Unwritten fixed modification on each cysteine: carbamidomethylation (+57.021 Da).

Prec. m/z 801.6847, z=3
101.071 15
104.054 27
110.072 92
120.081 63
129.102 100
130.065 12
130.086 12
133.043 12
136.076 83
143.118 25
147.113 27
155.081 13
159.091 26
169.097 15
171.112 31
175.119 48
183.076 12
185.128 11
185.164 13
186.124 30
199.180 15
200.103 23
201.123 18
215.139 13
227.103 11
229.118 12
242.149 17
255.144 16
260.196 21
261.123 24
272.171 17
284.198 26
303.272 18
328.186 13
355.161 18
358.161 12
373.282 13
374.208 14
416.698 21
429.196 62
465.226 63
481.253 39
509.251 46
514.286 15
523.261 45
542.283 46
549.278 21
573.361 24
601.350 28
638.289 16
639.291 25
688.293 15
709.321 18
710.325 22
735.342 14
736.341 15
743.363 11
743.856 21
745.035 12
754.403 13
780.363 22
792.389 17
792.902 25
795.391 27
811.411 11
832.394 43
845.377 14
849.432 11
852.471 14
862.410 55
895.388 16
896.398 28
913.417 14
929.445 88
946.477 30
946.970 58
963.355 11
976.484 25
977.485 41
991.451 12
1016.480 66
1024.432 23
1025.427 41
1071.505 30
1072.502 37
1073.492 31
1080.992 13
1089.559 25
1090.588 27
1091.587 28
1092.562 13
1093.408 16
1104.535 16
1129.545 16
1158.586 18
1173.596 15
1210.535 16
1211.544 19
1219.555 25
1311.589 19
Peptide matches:
#1 QADSCPYGTMYLSPPADTSWR [fairly high, 90%]
Chemical formula: C104H151N27O35S2
Mass error: +0.6 ppm
Intensity explained: 22%
Cleavages seen: 7 of 20
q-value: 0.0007
Protein match: CREB-regulated transcription coactivator 1 (CRTC1, Q6UUV9)
Protein positions: 127-147
Order not shown by the fragments: Q1-A2, D3-L12, A16-D17, T18-W20
Explained peaks: 175.119 (y1+) | 549.278 (y4+) | 735.342 (y6+) | 832.394 (y7+) | 416.698 (y7++) | 929.445 (y8+) | 465.226 (y8++) | 1016.480 (y9+) | 200.103 (b2+) | 183.076 (b2-NH3+) | 963.355 (b9-NH3+) | 1093.408 (b10-H2O+) | 101.071 (a1+) | 104.054 (imm M) | 133.043 (imm C(cam)) | 136.076 (imm Y) | 159.091 (imm W)

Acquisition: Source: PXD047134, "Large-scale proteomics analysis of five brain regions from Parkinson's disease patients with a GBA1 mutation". Biological source: Homo sapiens. Recorded for this sample: material: brain tissue; clinical group: idiopathic Parkinson's disease. Proteolysis: trypsin. Data were collected with HCD fragmentation on Q Exactive HF.